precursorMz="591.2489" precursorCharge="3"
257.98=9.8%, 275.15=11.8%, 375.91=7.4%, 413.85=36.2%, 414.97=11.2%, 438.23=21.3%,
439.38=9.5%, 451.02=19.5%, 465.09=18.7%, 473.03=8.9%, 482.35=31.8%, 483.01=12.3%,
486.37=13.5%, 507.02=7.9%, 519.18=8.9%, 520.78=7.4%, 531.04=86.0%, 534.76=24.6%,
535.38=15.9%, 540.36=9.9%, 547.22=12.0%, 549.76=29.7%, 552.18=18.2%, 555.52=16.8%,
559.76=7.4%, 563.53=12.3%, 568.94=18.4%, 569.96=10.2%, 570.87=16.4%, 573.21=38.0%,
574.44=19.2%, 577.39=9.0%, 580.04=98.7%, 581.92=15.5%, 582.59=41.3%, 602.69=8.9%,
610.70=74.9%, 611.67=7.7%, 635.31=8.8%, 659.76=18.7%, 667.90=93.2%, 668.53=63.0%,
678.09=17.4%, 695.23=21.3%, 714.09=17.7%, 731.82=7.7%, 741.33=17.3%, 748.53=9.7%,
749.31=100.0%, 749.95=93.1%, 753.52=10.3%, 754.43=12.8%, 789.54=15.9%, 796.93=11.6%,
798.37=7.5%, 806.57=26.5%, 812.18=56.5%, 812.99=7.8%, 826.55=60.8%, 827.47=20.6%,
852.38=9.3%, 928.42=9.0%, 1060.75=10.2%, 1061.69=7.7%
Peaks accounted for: 275.15 b2, 413.85 y7²⁺, 438.23 b3, 482.35 y8²⁺, 486.37 y4, 531.04 y9²⁺, 552.18 b4, 610.70 y10²⁺, 667.90 y11²⁺, 695.23 b5-NH3, 749.31 y12²⁺, 806.57 y13²⁺, 826.55 y7, 827.47 y7+i, 928.42 b7-H2O, 1060.75 y9, 1061.69 y9+i
Interpretation: C(cam)NYNC(cam)PHPNEASFR(+6) (prob. 99%)
Modified residues: carbamidomethylation on C1, carbamidomethylation on C5 and a heavy SILAC label on R14 | Elemental formula: C67[13C]6H104N24O24S2 | Calculated mass: 1770.7298 Da | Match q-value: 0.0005 | Protein: CCN family member 1 (Ccn1, P18406) | Protein positions: 353-366 | Neutral mass: 1770.725 Da | Order not shown by the fragments: P8-E10, A11-R14

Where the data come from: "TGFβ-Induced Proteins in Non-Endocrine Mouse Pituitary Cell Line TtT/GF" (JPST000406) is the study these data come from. In terms of species, the sample is from Mus musculus. Cleavage enzyme: trypsin. Mass spectrometer: LTQ Orbitrap. Low-resolution MS/MS; allow 0.5 m/z on fragment masses.